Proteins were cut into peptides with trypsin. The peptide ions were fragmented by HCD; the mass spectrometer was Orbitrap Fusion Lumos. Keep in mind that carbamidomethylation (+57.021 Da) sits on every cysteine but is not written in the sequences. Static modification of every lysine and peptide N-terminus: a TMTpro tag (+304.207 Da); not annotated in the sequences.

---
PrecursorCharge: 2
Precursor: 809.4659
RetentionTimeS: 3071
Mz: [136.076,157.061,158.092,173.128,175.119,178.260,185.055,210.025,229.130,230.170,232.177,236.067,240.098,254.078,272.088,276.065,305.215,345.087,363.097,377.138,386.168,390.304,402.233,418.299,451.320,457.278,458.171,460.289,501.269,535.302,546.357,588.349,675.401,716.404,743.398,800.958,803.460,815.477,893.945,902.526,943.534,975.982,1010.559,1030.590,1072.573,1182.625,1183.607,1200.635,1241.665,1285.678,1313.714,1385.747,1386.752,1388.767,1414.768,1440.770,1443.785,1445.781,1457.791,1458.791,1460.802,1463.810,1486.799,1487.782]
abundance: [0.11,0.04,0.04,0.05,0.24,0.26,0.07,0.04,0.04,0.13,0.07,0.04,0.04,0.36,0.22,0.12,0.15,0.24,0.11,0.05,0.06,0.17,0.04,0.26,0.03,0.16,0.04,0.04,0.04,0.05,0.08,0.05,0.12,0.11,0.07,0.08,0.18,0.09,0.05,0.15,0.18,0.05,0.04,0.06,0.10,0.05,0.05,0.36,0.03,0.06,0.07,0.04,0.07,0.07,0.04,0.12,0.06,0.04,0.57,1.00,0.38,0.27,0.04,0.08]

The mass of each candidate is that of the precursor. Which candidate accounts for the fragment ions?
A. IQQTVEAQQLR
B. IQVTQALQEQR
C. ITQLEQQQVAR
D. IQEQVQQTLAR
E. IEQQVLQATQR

Choice D, IQEQVQQTLAR. Number of matched b and y ions: 6 for A, 6 for B, 4 for C, 14 for D and 10 for E.

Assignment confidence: confident, 99%
Explained peaks:
158.09	y1-NH3
175.12	y1
229.13	y2-NH3
305.22	intact tag
386.17	QEQ internal
390.30	a1
418.30	b1
460.29	y4
546.36	b2
588.35	y5
675.40	b3
716.40	y6
800.96	precursor-NH3 2+
803.46	b4
815.48	y7
902.53	b5
943.53	y8
1030.59	b6
1072.57	y9
1182.63	y10-H2O
1183.61	y10-NH3
1200.64	y10